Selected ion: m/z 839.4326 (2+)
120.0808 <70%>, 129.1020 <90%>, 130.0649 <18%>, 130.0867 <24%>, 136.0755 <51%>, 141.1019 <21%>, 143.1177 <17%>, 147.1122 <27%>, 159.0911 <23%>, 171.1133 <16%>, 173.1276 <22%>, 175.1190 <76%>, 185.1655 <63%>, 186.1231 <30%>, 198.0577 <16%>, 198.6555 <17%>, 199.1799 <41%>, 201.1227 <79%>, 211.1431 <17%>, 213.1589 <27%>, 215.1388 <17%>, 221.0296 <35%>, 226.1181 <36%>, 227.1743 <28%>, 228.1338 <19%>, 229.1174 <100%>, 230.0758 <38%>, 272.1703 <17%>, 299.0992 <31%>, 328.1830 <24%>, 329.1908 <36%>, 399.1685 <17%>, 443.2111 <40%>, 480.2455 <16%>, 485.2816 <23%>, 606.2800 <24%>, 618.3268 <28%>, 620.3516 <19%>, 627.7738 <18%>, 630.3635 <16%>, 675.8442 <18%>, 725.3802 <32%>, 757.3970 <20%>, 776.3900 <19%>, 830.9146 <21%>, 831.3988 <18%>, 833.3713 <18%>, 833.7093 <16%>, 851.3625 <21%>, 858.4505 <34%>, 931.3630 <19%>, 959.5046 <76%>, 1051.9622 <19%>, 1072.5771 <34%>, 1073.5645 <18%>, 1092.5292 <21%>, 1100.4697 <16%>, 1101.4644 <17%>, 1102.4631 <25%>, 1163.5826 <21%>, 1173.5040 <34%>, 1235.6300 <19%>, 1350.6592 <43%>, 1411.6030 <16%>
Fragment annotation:
y1 +R 175.1190
y2 +P 272.1703
y3 +G 329.1908
y5 +YK 620.3516
y6 +H 757.3970
y7 +T 858.4505
y8 +T 959.5046
y8^2+ 480.2455
y9 +I 1072.5771
y10 +Y 1235.6300
y10^2+ 618.3268
y11 +D 1350.6592
y11^2+ 675.8442
y12^2+ +V 725.3802
b2 +DL 229.1174
b3 +V 328.1830
b4 +D 443.2111
b5 +Y 606.2800
a2 201.1227
p-17^2+ 830.9146
int(LV-28) 185.1655
int(KG) 186.1231
int(LV) 213.1589
int(IT) 215.1388
immonium Y 136.0755
Rank 1: DLVDYITTHYKGPR [secure, 99%]
PTMs: none
Elemental formula: C76H116N20O23
Calculated monoisotopic mass: 1676.8522 Da
Intensity explained: 49%
Backbone bonds with an ion: 11 of 13
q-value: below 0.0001
Source protein: Mitochondrial-processing peptidase subunit beta (PMPCB, O75439)
Protein positions: 225-238

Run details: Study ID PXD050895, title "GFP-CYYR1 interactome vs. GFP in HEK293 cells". Species sampled: Homo sapiens. Recorded for this sample: strain: HEK293; material: cell lysate; extract: GFP-Trap affinity pull-down. Proteolysis: trypsin. Tandem mass spectra were obtained on Q Exactive HF-X by means of HCD fragmentation.